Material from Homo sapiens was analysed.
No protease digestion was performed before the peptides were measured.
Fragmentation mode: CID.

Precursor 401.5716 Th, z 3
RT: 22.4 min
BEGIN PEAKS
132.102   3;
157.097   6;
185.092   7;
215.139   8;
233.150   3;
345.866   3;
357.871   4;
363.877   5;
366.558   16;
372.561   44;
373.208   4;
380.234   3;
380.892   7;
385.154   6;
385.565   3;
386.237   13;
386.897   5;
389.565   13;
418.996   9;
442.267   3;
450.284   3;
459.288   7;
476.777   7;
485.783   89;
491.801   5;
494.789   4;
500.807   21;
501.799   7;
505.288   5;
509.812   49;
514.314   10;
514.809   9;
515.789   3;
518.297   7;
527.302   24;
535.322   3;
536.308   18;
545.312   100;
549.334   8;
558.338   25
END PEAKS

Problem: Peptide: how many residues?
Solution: Number of residues: 10.

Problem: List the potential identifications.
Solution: SPTFRRPKTL
Confidence: 99%
Other candidates: none

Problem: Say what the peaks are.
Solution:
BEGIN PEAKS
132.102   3 y1;
157.097   6 a2;
185.092   7 b2;
215.139   8 y2-H2O;
233.150   3 y2;
345.866   3 none;
357.871   4 none;
363.877   5 none;
366.558   16 none;
372.561   44 y9+++;
373.208   4 b6++;
380.234   3 none;
380.892   7 none;
385.154   6 none;
385.565   3 none;
386.237   13 none;
386.897   5 none;
389.565   13 none;
418.996   9 none;
442.267   3 none;
450.284   3 y7-H2O++;
459.288   7 y7++;
476.777   7 b8-H2O++;
485.783   89 b8++;
491.801   5 none;
494.789   4 none;
500.807   21 y8-H2O++;
501.799   7 none;
505.288   5 none;
509.812   49 y8++;
514.314   10 none;
514.809   9 none;
515.789   3 none;
518.297   7 none;
527.302   24 b9-H2O++;
535.322   3 none;
536.308   18 b9++;
545.312   100 none;
549.334   8 y9-H2O++;
558.338   25 y9++
END PEAKS